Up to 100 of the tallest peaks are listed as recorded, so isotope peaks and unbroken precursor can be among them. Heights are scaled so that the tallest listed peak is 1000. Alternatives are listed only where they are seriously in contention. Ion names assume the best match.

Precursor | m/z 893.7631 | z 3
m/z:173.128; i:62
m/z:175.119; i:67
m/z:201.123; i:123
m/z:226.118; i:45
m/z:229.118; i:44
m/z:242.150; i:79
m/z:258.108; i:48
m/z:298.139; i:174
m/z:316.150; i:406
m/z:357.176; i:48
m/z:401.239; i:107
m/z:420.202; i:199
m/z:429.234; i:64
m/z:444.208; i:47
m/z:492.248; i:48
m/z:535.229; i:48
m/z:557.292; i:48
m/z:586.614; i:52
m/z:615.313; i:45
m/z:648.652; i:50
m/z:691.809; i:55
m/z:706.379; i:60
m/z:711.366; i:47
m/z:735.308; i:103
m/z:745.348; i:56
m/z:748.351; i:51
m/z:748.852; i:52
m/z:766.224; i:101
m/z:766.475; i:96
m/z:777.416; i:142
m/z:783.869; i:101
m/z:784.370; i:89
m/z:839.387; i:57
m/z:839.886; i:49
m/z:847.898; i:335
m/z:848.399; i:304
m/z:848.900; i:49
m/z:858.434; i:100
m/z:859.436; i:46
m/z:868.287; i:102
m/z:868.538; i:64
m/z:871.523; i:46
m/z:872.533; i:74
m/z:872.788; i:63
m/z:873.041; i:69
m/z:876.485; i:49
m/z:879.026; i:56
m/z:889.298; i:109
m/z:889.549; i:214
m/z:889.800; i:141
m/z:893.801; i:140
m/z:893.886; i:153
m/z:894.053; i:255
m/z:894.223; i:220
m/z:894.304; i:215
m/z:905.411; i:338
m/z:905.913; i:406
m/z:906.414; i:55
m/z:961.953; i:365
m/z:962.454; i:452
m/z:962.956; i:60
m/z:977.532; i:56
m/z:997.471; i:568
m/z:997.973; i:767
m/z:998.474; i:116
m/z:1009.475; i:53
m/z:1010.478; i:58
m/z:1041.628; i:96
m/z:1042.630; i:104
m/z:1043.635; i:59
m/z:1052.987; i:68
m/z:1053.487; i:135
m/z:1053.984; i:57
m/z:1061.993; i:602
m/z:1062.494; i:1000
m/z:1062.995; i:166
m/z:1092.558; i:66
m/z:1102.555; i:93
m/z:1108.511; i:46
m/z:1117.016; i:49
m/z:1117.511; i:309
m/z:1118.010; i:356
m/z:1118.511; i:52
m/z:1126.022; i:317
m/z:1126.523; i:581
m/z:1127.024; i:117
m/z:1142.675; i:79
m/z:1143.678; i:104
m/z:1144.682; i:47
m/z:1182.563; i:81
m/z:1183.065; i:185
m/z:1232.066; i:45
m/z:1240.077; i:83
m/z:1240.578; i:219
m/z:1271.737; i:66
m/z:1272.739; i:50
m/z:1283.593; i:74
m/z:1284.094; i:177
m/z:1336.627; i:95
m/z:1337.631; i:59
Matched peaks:
175.119,y1 +R
420.202,y3 +MN
535.229,y4 +D
735.308,y6 +AE
691.809,y11^2
748.351,y12^2 +L
783.869,y13^2 +A
847.898,y14^2 +Q
905.411,y15^2 +D
961.953,y16^2 +L
997.471,y17^2 +A
1061.993,y18^2 +E
1126.022,y19^2 +Q
1182.563,y20^2 +L
1240.077,y21^2 +D
1283.593,y22^2 +S
201.123,b2 +LS
316.150,b3 +D
429.234,b4 +L
557.292,b5 +Q
839.387,y14-NH3^2
1052.987,y18-H2O^2
1053.487,y18-NH3^2
1117.016,y19-H2O^2
1117.511,y19-NH3^2
298.139,b3-H2O
173.128,a2
401.239,a4
229.118,internal-DL
242.150,internal-LQ
258.108,internal-QE
357.176,internal-DLQ
444.208,internal-SDLQ
748.852,y12^2 isotope
784.370,y13^2 isotope
839.886,y14-NH3^2 isotope
848.399,y14^2 isotope
848.900,y14^2 2nd isotope
905.913,y15^2 isotope
906.414,y15^2 2nd isotope
962.454,y16^2 isotope
962.956,y16^2 2nd isotope
997.973,y17^2 isotope
998.474,y17^2 2nd isotope
1053.984,y18-NH3^2 isotope
1062.494,y18^2 isotope
1062.995,y18^2 2nd isotope
1118.010,y19-NH3^2 isotope
1118.511,y19-NH3^2 2nd isotope
1126.523,y19^2 isotope
1127.024,y19^2 2nd isotope
1183.065,y20^2 isotope
1240.578,y21^2 isotope
1284.094,y22^2 isotope
Proposed peptides:
1. LSDLQEALDQALNYVRDAEDMNR (prob. 0.99)
Modifications: none
Elemental formula: C111H179N33O42S
Precursor mass error: +2.6 ppm
Source protein: Laminin subunit alpha-4 (LAMA4, Q16363)
Precursor neutral mass: 2678.267 Da

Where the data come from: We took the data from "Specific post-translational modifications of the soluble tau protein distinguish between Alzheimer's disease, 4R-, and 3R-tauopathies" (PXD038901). The material is from Homo sapiens. Conditions of this sample: material: post mortem brain cortex. Cleavage enzyme: trypsin. Spectra were acquired by HCD fragmentation; the instrument was Orbitrap Fusion Lumos.